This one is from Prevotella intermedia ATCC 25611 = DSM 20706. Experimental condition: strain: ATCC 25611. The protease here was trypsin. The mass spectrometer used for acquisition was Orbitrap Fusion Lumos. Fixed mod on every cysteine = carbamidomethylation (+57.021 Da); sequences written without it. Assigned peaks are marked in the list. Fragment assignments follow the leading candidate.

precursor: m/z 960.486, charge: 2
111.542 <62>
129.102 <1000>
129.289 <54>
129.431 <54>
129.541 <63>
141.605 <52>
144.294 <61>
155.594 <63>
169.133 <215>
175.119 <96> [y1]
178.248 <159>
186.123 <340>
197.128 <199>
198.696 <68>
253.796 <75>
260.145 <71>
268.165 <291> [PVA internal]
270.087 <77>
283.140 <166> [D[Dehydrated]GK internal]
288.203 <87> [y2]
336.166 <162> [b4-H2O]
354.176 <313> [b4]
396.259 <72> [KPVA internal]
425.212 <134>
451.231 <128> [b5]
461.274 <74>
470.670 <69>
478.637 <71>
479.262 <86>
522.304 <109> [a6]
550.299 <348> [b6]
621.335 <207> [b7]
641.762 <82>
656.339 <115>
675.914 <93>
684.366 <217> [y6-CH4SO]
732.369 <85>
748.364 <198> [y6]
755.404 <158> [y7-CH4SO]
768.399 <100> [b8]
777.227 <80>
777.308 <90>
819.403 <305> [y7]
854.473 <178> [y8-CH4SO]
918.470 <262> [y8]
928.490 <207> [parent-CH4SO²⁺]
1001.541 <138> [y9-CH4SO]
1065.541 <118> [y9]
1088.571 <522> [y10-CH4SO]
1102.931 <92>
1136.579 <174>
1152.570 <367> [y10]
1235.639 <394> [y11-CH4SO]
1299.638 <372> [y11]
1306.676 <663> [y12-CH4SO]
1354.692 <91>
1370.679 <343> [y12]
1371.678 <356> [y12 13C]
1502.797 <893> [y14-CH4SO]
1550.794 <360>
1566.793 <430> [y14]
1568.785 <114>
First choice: AD[Dehydrated]GKPVAFSFVAPM[Oxidation]SELR (prob. 80%)
Observed mass: 1918.957 Da